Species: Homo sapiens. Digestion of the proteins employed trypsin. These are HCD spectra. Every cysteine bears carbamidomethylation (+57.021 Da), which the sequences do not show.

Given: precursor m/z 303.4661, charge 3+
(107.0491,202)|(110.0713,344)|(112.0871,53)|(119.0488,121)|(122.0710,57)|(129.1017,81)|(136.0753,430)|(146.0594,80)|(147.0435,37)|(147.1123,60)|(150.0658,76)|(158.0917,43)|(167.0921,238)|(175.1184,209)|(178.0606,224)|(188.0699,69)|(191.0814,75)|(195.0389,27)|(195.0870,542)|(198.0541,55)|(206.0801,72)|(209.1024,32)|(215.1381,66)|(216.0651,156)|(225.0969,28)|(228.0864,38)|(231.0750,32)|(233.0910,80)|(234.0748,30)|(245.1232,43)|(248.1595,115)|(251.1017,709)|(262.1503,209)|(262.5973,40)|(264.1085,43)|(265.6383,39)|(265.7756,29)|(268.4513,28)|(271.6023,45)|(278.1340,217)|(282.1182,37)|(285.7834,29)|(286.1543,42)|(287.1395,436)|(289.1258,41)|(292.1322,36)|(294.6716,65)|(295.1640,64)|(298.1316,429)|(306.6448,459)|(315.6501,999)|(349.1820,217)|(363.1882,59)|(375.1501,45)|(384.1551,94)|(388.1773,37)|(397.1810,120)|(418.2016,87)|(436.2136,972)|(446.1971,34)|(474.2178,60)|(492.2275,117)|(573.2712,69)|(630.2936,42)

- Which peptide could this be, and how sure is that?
  DYGHSSSR (prob. 99%)

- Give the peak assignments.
  y1 at 175.1184, y2 at 262.1503, y3 at 349.1820, y4 at 436.2136, y5 at 573.2712, y5(2+) at 287.1395, y6 at 630.2936, y6(2+) at 315.6501, y7(2+) at 397.1810, y1-NH3 at 158.0917, y2-NH3 at 245.1232, y4-H2O at 418.2016, y5-H2O(2+) at 278.1340, y6-H2O(2+) at 306.6448, y7-H2O(2+) at 388.1773, b4-H2O(2+) at 228.0864, b5-H2O(2+) at 271.6023, a2 at 251.1017, internal GH-CO at 167.0921, internal GH at 195.0870, internal HS at 225.0969, internal GHS-H2O at 264.1085, internal GHS at 282.1182, immonium H at 110.0713, immonium R-NH3 at 112.0871, immonium Y at 136.0753

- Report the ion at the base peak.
  The identity of the m/z 315.6501 peak is y6(2+): the last 6 residues (GHSSSR), charge 2+.

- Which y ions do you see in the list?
  y1, y2, y3, y4, y5, y6 and y7.